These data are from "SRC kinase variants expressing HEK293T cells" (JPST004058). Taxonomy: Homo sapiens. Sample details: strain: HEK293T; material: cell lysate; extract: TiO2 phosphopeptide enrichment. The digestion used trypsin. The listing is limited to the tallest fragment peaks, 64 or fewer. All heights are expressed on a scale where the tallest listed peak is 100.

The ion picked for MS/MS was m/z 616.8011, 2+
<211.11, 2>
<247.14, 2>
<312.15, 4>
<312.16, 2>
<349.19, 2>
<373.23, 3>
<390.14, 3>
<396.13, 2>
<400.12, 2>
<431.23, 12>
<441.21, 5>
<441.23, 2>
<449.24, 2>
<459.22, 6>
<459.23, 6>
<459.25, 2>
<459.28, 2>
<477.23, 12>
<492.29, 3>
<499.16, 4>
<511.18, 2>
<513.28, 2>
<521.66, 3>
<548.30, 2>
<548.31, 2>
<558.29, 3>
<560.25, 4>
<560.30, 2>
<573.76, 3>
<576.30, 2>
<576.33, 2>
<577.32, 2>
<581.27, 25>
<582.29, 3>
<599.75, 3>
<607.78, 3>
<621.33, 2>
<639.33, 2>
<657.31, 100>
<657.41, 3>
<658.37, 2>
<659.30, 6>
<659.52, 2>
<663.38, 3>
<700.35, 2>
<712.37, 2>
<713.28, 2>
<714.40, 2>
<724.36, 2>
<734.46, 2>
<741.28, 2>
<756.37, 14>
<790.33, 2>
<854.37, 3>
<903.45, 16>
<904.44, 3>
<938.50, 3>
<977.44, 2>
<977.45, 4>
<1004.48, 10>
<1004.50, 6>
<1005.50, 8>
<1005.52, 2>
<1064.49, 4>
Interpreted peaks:
mz,ion
390.14,y2 +Y[+79.9663]K
560.25,y4 +GL
657.31,y5 +P
756.37,y6 +V
903.45,y7 +F
1004.48,y8 +T
477.23,b4
576.30,b5 +V
211.11,b2-H2O
312.15,b3-H2O
459.22,b4-H2O
558.29,b5-H2O
712.37,b7-H2O
449.24,a4
548.31,a5
247.14,int FV
Match: EVTFVPGLY[+79.9663]K
How sure: 99%
Runners-up: none in contention
Formula: C56H86N11O18P
Theoretical neutral mass: 1231.5890 Da
Mass error: -1.1 ppm
Bond coverage: 6 of 9
Neutral mass: 1231.588 Da
Order not shown by the fragments: E1-V2, G7-L8, Y9-K10